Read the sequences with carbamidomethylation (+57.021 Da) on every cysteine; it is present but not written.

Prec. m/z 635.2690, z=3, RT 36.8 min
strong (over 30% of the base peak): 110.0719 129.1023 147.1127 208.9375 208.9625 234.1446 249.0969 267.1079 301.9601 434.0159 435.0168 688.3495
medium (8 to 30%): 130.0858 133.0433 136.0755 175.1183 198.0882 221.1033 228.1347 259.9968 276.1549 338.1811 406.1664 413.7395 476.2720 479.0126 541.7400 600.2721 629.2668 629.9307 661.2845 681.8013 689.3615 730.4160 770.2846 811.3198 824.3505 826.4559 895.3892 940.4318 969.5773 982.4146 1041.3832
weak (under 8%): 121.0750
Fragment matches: 147.1127 -> y1, 234.1446 -> y2, 476.2720 -> y4, 688.3495 -> y6, 940.4318 -> y8, 600.2721 -> y10 2+, 681.8013 -> y11 2+, 267.1079 -> b2, 129.1023 -> y1-H2O, 130.0858 -> y1-NH3, 249.0969 -> b2-H2O, 770.2846 -> b12-H2O 2+, 629.2668 -> p-H2O 3+, 110.0719 -> Imm-H, 133.0433 -> Imm-C(cam), 136.0755 -> Imm-Y
ID: EHM(+15.99)QYCVDHPDEISK
Estimated confidence: firm, 99%
Alternative assignments: none
Mods: oxidation on M3
Molecular formula: C79H118N22O29S2
Mass error: -1.3 ppm
Explained intensity: 44%
Bonds covered: 8 of 14
Order taken from the database: E1-H2, M3-Q4, C6-V7, D8-H9, P10-D11, E12-I13

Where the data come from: Derived from Arabidopsis thaliana. Sample details: strain: Columbia-0; genotype: wild type. Digest: trypsin. Fragmentation was carried out by HCD, with Q Exactive HF as the instrument.